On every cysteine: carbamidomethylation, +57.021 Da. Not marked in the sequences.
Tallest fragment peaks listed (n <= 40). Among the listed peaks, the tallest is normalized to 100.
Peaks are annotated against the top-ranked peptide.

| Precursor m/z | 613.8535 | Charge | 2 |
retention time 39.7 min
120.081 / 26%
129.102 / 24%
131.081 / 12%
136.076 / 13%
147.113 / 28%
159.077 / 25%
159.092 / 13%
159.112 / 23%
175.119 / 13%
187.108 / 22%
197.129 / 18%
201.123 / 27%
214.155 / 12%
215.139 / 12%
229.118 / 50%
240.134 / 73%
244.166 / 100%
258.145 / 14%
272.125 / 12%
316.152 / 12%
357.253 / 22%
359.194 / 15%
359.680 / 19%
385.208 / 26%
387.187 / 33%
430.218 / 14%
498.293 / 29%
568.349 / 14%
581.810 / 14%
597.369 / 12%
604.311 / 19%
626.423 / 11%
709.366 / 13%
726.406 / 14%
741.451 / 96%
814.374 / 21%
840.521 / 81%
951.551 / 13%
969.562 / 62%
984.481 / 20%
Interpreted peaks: y1 at 147.113 | y2 at 244.166 | y3 at 357.253 | y6 at 626.423 | y7 at 741.451 | y8 at 840.521 | y9 at 969.562 | b2 at 159.077 | b3 at 258.145 | b4 at 387.187 | y1-H2O at 129.102 | y9-H2O at 951.551 | b3-H2O at 240.134 | a2 at 131.081 | a4 at 359.194 | SV-CO internal at 159.112 | SV internal at 187.108 | VE-CO internal at 201.123 | VE internal at 229.118 | VN(deam)G internal at 272.125 | SVE internal at 316.152 | N(deam)GVI internal at 385.208
Putative IDs:
#1 ASVEVN(deam)GVIIPK (99%)
Elemental formula: C55H95N13O18
Calculated mass: 1225.6918 Da
Explained intensity: 72%
Cleavages seen: 8 of 11
Neutral mass: 1225.692 Da
Order not shown by the fragments: A1-S2, G7-I9

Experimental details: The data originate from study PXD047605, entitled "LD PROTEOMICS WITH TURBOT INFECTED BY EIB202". The sample was prepared from Scophthalmus maximus. Recorded for this sample: material: liver lipid droplets; time: 48 hours post-injection; treatment: PBS injection (control). Protease: trypsin. Setup: Q Exactive HF, HCD.